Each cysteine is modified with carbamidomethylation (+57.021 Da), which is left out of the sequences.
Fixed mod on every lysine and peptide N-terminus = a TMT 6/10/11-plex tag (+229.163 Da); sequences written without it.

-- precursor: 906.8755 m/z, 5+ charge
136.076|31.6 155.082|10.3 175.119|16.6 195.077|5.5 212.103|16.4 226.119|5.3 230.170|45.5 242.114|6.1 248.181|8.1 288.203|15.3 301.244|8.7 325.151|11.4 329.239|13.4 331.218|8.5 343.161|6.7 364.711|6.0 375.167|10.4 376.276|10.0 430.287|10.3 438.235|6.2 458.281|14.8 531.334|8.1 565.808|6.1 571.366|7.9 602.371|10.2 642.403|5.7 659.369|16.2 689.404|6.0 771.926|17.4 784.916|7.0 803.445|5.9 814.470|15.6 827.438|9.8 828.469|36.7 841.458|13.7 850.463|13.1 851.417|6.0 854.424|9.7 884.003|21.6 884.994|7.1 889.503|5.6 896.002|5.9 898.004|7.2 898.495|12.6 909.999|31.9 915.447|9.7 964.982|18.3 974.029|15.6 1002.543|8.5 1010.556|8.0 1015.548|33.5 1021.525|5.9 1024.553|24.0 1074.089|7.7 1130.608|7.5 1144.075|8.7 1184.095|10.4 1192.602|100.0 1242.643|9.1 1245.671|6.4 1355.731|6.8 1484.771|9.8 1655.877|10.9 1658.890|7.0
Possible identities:
* TVTASGGSSLARPQLYQTVPGSTIVQAEQQDRFPQQGELR [0.99]
Precursor mass error: -1.2 ppm | Bond coverage: 22 of 39 | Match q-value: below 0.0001 | Precursor neutral mass: 4529.341 Da | Stretches of unproven order: S8-R12, P13-Q14, G21-T23, A27-D31, R32-F33, P34-E38
Annotated peaks:
175.119 → y1 +R
288.203 → y2 +L
827.438 → y7
1130.608 → y9 +RF
565.808 → y9 2+
851.417 → y14 2+
915.447 → y15 2+ +Q
964.982 → y16 2+ +V
1021.525 → y17 2+ +I
1144.075 → y20 2+ +GST
1192.602 → y21 2+ +P
331.218 → b1 +T
430.287 → b2 +V
531.334 → b3 +T
602.371 → b4 +A
689.404 → b5 +S
803.445 → b7 +GG
659.369 → b12 2+
771.926 → b14 2+ +PQ
828.469 → b15 2+ +L
909.999 → b16 2+ +Y
974.029 → b17 2+ +Q
1024.553 → b18 2+ +T
1074.089 → b19 2+ +V
1184.095 → y21-NH3 2+
1015.548 → b18-H2O 2+
155.082 → internal PG
226.119 → internal PQ
242.114 → internal PGS
343.161 → internal PGST
136.076 → Imm-Y
230.170 → cleaved tag

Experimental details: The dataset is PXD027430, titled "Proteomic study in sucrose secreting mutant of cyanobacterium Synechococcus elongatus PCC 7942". This sample is of Synechococcus elongatus PCC 7942 = FACHB-805 origin. Protein pellets digested with trypsin in ammonium bicarbonate/trifluoroethanol after TCEP/iodoacetamide; C18 StageTip cleanup; TMT labelling, pooled, SepPak cleanup; nanoLC C18 125 min gradient; Q Exactive HF-X, top-10 HCD. Recorded for this sample: strain: PCC 7942. Digestion enzyme: trypsin.